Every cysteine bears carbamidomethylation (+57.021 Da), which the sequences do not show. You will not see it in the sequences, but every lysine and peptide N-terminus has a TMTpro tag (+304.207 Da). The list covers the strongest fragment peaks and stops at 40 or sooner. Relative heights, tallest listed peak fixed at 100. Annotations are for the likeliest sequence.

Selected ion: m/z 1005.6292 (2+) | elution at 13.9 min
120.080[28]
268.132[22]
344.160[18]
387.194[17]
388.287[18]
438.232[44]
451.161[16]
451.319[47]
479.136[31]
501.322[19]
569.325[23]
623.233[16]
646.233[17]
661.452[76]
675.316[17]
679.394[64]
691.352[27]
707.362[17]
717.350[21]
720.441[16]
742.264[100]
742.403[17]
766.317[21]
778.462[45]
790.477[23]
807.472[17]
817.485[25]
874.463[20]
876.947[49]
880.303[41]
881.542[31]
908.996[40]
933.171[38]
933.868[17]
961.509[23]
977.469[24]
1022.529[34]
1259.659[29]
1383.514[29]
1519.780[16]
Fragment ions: 451.319 = y1 +K | 661.452 = y3 +PL | 679.394 = b4 | 778.462 = b5 +V
Candidate peptides:
1. SSLSVPYVIVPLK (90%)
PTMs: only the fixed ones
Molecular formula: C83[13C]14H162N16[15N]4O24
Calculated monoisotopic mass: 2009.2422 Da
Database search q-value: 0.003
Protein: Complement C3 (C3, P01024)
Residues: 892-904
Taxon: Homo sapiens
Measured neutral mass: 2009.244 Da

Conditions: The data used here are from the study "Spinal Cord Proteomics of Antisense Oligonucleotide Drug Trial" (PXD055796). This sample is of Homo sapiens origin. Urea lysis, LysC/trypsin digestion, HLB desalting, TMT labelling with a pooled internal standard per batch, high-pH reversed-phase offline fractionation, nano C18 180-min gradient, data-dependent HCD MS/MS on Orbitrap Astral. Sample conditions: run type: fraction series; material: spinal cord tissue; extract: high-pH reversed-phase peptide fraction; fraction: 49. Proteins were proteolysed with trypsin. Instrument = Orbitrap Astral; fragmentation = HCD.